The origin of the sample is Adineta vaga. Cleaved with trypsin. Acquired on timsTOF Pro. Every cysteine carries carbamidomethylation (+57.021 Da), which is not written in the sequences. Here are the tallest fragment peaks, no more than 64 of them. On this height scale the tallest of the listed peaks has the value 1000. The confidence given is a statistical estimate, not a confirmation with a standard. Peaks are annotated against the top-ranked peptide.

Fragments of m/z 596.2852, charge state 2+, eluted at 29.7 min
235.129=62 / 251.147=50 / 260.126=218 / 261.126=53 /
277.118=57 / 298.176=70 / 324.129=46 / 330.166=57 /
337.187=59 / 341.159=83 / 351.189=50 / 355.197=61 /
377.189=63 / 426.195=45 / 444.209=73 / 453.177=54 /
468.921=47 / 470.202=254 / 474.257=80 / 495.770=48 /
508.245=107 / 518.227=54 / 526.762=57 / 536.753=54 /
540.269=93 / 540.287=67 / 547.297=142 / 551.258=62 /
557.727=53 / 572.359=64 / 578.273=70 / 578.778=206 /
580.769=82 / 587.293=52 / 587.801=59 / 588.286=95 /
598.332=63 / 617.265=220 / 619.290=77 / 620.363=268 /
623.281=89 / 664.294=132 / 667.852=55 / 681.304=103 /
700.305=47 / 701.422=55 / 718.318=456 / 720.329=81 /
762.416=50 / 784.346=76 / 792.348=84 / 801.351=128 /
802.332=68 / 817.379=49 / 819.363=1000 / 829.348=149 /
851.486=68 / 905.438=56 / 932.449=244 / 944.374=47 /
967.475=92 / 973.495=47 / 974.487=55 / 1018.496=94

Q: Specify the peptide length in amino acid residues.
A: A total of 11 residues.

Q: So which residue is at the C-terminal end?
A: Histidine (H).

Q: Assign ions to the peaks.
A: [(819.363, "y7"), (718.318, "y6"), (470.202, "y4"), (932.449, "y8"), (617.265, "y5"), (260.126, "b3"), (801.351, "y7-H2O"), (508.245, "y9-H2O++"), (1018.496, "b10-H2O"), (341.159, "y3"), (474.257, "b5"), (802.332, "y7-NH3"), (355.197, "b4-H2O"), (277.118, "internal FE"), (453.177, "y4-NH3"), (536.753, "y10-H2O++"), (700.305, "y6-H2O"), (324.129, "y3-NH3")]

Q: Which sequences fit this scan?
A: TGTITTFENAH
Assignment confidence: very strong